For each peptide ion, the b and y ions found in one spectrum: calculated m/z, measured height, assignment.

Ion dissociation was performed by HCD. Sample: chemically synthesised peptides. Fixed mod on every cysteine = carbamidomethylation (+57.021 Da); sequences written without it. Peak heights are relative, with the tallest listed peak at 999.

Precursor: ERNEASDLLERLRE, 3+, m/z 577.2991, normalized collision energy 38
148.0604	28	y1
265.1219	14	b4(2+)
286.1510	69	b2
287.1770	166	y4(2+)
300.6404	28	b5(2+)
304.1616	28	y2
351.6983	28	y5(2+)
400.1939	28	b3
401.6699	42	b7(2+)
408.2403	28	y6(2+)
417.2456	69	y3
464.7823	999	y7(2+)
522.2958	42	y8(2+)
529.2365	111	b4
565.8118	97	y9(2+)
573.3467	14	y4
600.2736	55	b5
601.3304	194	y10(2+)
657.3259	42	b11(2+)
665.8517	55	y11(2+)
687.3057	28	b6
713.8679	28	b12(2+)
722.8732	153	y12(2+)
802.3326	458	b7
915.4166	69	b8

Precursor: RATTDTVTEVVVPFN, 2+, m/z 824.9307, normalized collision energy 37
133.0608	250	y1
280.1292	569	y2
329.1932	20	b3
373.1956	50	b7(2+)
377.1819	999	y3
423.7194	80	b8(2+)
430.2408	30	b4
476.2504	90	y4
488.2407	30	b9(2+)
537.7749	20	b10(2+)
545.2678	420	b5
646.3155	150	b6
745.3839	200	b7
846.4316	80	b8
975.4742	729	b9
1074.5426	390	b10
1173.6110	579	b11
1272.6794	320	b12

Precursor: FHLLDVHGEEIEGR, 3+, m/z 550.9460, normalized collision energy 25
175.1190	20	y1
232.1404	170	y2
285.1346	999	b2
361.1830	30	y3
398.2187	210	b3
431.7321	150	b7(2+)
460.2429	40	b8(2+)
463.7200	240	y8(2+)
474.2671	60	y4
511.3027	20	b4
513.2542	789	y9(2+)
524.7642	40	b9(2+)
570.7676	90	y10(2+)
589.2855	40	b10(2+)
603.3097	50	y5
626.3297	230	b5
627.3097	230	y11(2+)
683.8517	699	y12(2+)
710.3488	30	b12(2+)
725.3981	50	b6
732.3522	30	y6
752.3812	20	y13(2+)
789.3737	240	y7
926.4326	40	y8

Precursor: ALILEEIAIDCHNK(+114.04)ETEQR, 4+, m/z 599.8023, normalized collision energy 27
175.1190	20	y1
185.1284	320	b2
298.2125	130	b3
303.1775	50	y2
411.2966	40	b4
432.2201	20	y3
509.7492	10	y7(2+)
515.2355	50	y11(3+)
533.2678	70	y4
538.9145	60	y12(3+)
540.3392	30	b5
576.6092	30	y13(3+)
578.2787	60	y8(2+)
619.6234	20	y14(3+)
658.2940	230	y9(2+)
662.3104	50	y5
662.6376	40	y15(3+)
669.3818	140	b6
700.3323	140	y16(3+)
715.8075	559	y10(2+)
738.0269	100	y17(3+)
772.3495	579	y11(2+)
782.4658	40	b7
807.8681	999	y12(2+)
853.5029	10	b8
864.4101	350	y13(2+)
904.4483	20	y6
928.9314	420	y14(2+)
993.4527	490	y15(2+)
1018.4912	50	y7
1049.9948	140	y16(2+)
1155.5502	10	y8
1315.5808	10	y9
1430.6077	20	y10

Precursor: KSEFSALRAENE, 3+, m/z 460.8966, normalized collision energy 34
148.0604	999	y1
173.0921	70	b3(2+)
216.1343	244	b2
262.1034	128	y2
290.1423	46	b5(2+)
325.6609	35	b6(2+)
345.1768	534	b3
460.2534	383	b8(2+)
492.2453	569	b4
495.7720	128	b9(2+)
560.2933	511	b10(2+)
579.2773	349	b5
617.3148	418	b11(2+)
650.3144	430	b6
731.3682	139	y6
763.3985	46	b7
802.4053	58	y7
889.4374	105	y8

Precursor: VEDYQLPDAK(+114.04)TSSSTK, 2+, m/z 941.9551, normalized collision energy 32
229.1183	80	b2
335.1925	20	y3
344.1452	260	b3
422.2245	20	y4
507.2086	70	b4
509.2566	60	y5
568.2831	60	y10(2+)
610.3043	130	y6
624.8251	20	y11(2+)
635.2672	80	b5
731.3464	10	b12(2+)
748.3512	50	b6
852.4421	70	y7
923.4792	120	y8
1038.5062	50	y9
1135.5590	999	y10
1248.6431	200	y11
1376.7015	30	y12

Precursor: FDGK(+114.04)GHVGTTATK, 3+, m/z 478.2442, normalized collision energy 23
147.1128	30	y1
248.1605	10	y2
263.1026	200	b2
339.1951	20	y7(2+)
378.6748	60	b6(2+)
407.7245	10	y8(2+)
428.2090	70	b7(2+)
436.2352	70	y9(2+)
456.7198	10	b8(2+)
557.3042	80	y10(2+)
562.2620	30	b4
578.3144	140	y6
585.8149	999	y11(2+)
593.2860	30	b11(2+)
643.3284	739	y12(2+)
677.3828	70	y7
756.3423	30	b6
871.4632	20	y9

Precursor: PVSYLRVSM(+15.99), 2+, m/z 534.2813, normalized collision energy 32
166.0532	50	y1
197.1284	260	b2
253.0853	30	y2
284.1605	70	b3
447.2238	20	b4
508.2548	40	y4
621.3389	90	y5
716.4090	20	b6
784.4022	130	y6
871.4342	999	y7
902.5094	20	b8
970.5026	230	y8